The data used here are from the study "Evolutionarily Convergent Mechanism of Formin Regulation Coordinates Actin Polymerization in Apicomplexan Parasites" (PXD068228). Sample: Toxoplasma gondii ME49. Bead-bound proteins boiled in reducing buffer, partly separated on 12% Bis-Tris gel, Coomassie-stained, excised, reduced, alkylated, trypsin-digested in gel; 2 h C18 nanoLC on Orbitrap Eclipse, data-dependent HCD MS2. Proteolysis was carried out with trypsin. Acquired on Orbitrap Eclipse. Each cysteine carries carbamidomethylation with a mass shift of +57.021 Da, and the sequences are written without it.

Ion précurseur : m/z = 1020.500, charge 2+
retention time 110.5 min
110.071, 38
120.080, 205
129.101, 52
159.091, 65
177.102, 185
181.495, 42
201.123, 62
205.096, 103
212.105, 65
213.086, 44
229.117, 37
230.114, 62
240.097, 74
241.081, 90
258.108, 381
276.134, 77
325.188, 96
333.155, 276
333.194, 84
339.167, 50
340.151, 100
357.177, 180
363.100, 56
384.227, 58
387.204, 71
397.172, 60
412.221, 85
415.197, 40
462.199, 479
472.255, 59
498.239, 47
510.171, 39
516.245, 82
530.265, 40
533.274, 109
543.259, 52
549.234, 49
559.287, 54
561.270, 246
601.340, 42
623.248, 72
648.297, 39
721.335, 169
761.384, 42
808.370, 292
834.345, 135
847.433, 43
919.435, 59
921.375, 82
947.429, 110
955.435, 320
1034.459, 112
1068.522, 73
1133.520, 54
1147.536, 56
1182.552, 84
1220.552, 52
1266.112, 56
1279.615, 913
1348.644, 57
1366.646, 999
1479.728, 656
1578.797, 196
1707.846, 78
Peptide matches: {"GFQEVISPNIFSCDLWK": 0.99}
Monoisotopic mass: 2038.9822 Da | Backbone bonds with an ion: 12 of 16 | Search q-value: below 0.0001 | Source protein: threonine--tRNA ligase (TGME49_300260, S8EWL8) | Location: 443-459 | Residues the ladder does not order: G1-F2, C13-L15, W16-K17
Marked peaks:
120.08  F immonium
129.10  y1-H2O
159.09  W immonium
177.10  a2
201.12  internal IS
205.10  b2
212.11  internal PN
229.12  internal EV
230.11  internal QE-CO
240.10  internal QE-H2O
258.11  internal QE
276.13  internal FQ
325.19  internal PNI
333.16  b3
333.19  y2
339.17  internal QEV-H2O
357.18  internal QEV
363.10  internal SCD
412.22  internal ISPN
415.20  internal DLW
462.20  b4
472.26  internal PNIF
533.27  a5
543.26  b5-H2O
559.29  internal PNIFS
561.27  b5
721.34  y5
761.38  b7
808.37  y6
955.44  y7
1068.52  y8
1182.55  y9
1279.62  y10
1348.64  y11-H2O
1366.65  y11
1479.73  y12
1578.80  y13
1707.85  y14